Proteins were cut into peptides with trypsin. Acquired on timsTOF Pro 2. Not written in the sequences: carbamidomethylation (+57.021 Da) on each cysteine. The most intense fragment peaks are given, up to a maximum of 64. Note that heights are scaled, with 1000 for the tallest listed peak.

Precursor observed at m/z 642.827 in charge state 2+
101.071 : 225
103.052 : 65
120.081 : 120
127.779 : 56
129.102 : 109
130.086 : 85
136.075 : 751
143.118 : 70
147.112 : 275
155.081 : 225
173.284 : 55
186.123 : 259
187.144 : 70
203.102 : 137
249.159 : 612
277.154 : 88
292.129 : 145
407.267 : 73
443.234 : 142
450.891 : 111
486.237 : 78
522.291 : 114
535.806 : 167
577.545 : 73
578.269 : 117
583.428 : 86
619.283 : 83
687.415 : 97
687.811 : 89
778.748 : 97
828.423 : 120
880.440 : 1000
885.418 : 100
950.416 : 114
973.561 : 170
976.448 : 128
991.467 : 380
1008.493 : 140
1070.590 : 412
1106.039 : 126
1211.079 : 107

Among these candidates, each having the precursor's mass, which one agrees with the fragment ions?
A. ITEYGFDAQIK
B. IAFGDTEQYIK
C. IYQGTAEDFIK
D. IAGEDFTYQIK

It is C, IYQGTAEDFIK. The b and y ions that match come to 1 for A, 1 for B, 6 for C and 1 for D.

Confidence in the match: 99%
Matched peaks: {"immonium Q": 101.071, "immonium F": 120.081, "y1-H2O": 129.102, "y1-NH3": 130.086, "immonium Y": 136.075, "y1": 147.112, "a2": 249.159, "b2": 277.154, "YQ internal": 292.129, "y3": 407.267, "y4": 522.291, "y8": 880.440, "y9-NH3": 991.467, "y9": 1008.493}